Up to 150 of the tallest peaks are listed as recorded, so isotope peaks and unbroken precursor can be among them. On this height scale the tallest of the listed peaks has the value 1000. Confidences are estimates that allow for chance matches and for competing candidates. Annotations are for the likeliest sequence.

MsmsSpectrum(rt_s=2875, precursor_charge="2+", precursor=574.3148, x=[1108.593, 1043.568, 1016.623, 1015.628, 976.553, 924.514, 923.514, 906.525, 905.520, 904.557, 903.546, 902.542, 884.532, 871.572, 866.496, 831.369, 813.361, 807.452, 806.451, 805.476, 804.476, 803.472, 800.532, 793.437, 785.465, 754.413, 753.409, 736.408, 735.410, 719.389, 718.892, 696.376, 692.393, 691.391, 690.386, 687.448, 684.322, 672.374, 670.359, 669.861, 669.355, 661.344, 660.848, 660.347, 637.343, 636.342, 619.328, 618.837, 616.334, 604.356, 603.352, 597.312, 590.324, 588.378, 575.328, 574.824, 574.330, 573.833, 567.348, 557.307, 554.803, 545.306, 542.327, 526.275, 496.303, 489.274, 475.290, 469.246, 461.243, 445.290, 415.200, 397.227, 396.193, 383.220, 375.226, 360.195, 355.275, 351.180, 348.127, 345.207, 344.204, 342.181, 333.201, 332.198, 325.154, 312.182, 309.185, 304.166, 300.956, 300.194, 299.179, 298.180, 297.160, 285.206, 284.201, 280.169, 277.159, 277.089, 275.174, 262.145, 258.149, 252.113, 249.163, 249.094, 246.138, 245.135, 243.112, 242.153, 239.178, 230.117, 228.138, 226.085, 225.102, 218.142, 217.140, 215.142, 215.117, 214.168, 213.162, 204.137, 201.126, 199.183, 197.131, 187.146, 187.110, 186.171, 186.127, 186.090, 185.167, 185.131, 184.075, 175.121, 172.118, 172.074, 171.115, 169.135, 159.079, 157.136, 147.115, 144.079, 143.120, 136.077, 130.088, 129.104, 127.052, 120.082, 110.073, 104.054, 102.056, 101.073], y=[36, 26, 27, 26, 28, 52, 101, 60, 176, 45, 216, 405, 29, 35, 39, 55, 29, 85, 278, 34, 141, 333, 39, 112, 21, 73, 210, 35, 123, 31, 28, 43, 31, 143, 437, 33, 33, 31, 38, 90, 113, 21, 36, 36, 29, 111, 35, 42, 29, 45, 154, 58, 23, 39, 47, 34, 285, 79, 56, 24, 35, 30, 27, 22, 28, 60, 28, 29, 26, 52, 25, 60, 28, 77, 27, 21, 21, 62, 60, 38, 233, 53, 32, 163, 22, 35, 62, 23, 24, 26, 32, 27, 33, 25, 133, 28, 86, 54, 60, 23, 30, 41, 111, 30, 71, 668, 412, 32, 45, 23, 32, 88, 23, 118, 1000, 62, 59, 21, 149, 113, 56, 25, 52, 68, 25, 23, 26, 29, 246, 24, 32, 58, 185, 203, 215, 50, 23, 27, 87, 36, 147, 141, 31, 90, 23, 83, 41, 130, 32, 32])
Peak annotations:
| m/z | ion |
|---|---|
| 120.082 | F immonium |
| 129.104 | y1-H2O |
| 130.088 | y1-NH3 |
| 144.079 | a2 |
| 147.115 | y1 |
| 172.074 | b2 |
| 215.117 | a3 |
| 225.102 | b3-H2O |
| 226.085 | b3-NH3 |
| 243.112 | b3 |
| 262.145 | y2 |
| 325.154 | b4-NH3 |
| 342.181 | b4 |
| 375.226 | y3 |
| 396.193 | b5-NH3 |
| 489.274 | y4 |
| 636.342 | y5 |
| 637.343 | y5 13C |
| 735.410 | y6 |
| 736.408 | y6 13C |
| 806.451 | y7 |
| 807.452 | y7 13C |
| 905.520 | y8 |
| 906.525 | y8 13C |
| 976.553 | y9 |
Matches:
#1 NGAVAVFNLDK (confidence 99%)
PTMs: none
Error: +10.2 ppm
Explained intensity: 18%
Cleavages seen: 9 of 10
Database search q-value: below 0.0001
Measured neutral mass: 1146.615 Da
Residues the ladder does not order: N1-G2
Further peaks fit a co-eluting peptide: MIVLSGTIGAGK (2+), giving y2 204.137, b2 245.135, y3 275.174, y4 332.198, b3 344.204, y7 603.352, y8 690.386, y9 803.472, y10 902.542, y11 1015.628

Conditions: Sample details: material: bacterial cells; medium: meat simulation medium; time: exponential growth phase. The protease here was trypsin. Precursors were fragmented using HCD; instrument: Q Exactive HF-X.